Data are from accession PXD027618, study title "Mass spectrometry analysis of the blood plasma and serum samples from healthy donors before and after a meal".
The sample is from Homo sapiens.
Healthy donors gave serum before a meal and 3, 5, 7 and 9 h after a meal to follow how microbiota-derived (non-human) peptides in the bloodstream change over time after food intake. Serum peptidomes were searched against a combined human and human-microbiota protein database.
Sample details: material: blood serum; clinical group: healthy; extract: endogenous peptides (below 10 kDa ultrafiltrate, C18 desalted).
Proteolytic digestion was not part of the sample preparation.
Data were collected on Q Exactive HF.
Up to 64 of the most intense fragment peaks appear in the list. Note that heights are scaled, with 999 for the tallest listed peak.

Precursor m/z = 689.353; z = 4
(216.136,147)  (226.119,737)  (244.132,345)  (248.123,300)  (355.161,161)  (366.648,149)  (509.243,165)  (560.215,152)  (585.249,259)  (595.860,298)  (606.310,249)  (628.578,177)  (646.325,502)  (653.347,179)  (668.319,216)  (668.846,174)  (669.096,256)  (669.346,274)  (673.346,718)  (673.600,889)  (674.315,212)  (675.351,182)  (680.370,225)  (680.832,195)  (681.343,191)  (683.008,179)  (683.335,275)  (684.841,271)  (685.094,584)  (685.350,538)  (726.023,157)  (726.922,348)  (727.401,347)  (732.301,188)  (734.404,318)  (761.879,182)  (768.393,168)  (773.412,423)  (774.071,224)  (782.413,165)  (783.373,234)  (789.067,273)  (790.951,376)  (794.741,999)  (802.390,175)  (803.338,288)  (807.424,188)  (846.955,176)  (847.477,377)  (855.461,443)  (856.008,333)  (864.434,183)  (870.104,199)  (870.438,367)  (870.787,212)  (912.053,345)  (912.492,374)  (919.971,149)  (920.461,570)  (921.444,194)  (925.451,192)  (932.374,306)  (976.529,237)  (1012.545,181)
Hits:
1. [Acetyl]-SDKPDM[Oxidation]AEIEKFDKSKLKKTETQ, probability 95%
Molecular formula: C118H196N30O43S
Theoretical neutral mass: 2753.3793 Da
Explained intensity: 46%
Cleavages seen: 13 of 22
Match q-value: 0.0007
Organism: Homo sapiens
Residues whose order the peaks leave open: S1-K3, P4-D5, K11-D13, K14-K16, K19-E21
Explained peaks: y2 (248.12); y5 (606.31); y6 (734.40); y7 (847.48); y10 2+ (595.86); y13 2+ (790.95); y14 2+ (855.46); y16 2+ (976.53); y20 3+ (794.74); b5 (585.25); b6 (732.30); b6 2+ (366.65); b7 (803.34); b8 (932.37); b22 3+ (870.10); y14-NH3 2+ (846.96); b3-H2O (355.16); p-CH4SO 4+ (673.35); p-H2O 4+ (684.84); p-NH3 4+ (685.09); p-CH4SO 4+ M+1 (673.60); p-NH3 4+ M+1 (685.35); b22 3+ M+1 (870.44)